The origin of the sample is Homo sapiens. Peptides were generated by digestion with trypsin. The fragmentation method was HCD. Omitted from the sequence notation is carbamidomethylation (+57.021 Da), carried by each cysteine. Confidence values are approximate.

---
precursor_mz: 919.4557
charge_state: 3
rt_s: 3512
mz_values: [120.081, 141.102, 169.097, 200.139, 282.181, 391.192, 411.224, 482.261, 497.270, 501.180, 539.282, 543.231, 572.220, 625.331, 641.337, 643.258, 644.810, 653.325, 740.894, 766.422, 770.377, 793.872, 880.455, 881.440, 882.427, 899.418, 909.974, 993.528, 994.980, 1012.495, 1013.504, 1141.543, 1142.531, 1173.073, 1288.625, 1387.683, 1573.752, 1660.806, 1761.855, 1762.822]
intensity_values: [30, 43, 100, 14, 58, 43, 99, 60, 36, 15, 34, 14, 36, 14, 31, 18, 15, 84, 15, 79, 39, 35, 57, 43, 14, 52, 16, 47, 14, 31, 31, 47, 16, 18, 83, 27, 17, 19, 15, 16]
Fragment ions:
ion	m/z
y3 +SER	391.192
y5 +HI	641.337
y6 +E	770.377
y7 +E	899.418
y8 +I	1012.495
y9 +E	1141.543
y10 +F	1288.625
y10²⁺	644.810
y11 +V	1387.683
y13 +GE	1573.752
y14 +S	1660.806
y15 +T	1761.855
y17²⁺ +NI	994.980
b9	882.427
F immonium	120.081
y8 13C	1013.504
Top hit: (+42.01)-AGIEAGNINITSGEVFEIEEHISER
Est. probability: 90%
Modifications: acetylation on the N-terminus
Molecular formula: C118H186N32O44
Precursor mass error: +5.5 ppm
Cleavages seen: 13 of 24
Observed mass: 2755.345 Da
Order not shown by the fragments: A1-I8, G13-E14, H21-I22, S23-R25